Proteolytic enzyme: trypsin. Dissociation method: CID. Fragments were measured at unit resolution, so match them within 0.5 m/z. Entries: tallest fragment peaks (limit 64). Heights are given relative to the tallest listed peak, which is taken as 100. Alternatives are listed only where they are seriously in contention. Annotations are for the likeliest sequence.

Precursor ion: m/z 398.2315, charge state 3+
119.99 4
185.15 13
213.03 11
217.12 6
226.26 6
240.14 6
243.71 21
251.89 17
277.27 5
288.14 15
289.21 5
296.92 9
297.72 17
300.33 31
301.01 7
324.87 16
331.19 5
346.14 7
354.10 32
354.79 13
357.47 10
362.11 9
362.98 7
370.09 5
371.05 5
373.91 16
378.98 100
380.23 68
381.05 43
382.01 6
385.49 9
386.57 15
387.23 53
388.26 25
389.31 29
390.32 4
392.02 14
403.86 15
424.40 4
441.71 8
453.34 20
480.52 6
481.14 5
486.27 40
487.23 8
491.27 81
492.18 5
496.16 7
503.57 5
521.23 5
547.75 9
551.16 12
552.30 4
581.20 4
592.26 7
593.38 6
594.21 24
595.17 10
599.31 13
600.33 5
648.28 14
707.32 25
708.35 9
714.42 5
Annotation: 288.14 [y_2 +IR] | 387.23 [y_3 +V] | 486.27 [y_4 +V] | 243.71 [y_4^2] | 599.31 [y_5 +I] | 300.33 [y_5^2] | 714.42 [y_6 +D] | 380.23 [b_3 +HQN] | 240.14 [b_4^2 +V] | 594.21 [b_5 +D] | 297.72 [b_5^2] | 707.32 [b_6 +I] | 354.10 [b_6^2] | 403.86 [b_7^2 +V] | 453.34 [b_8^2 +V] | 362.11 [b_3-18] | 487.23 [y_4 M+1] | 595.17 [b_5 M+1] | 600.33 [y_5 M+1] | 708.35 [b_6 M+1]
Sequences that fit:
1. HQNVDIVVIR - almost certain
PTMs: none | Error: +0.2 ppm | Backbone bonds with an ion: 6 of 9 | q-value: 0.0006 | Order not shown by the fragments: H1-N3, I9-R10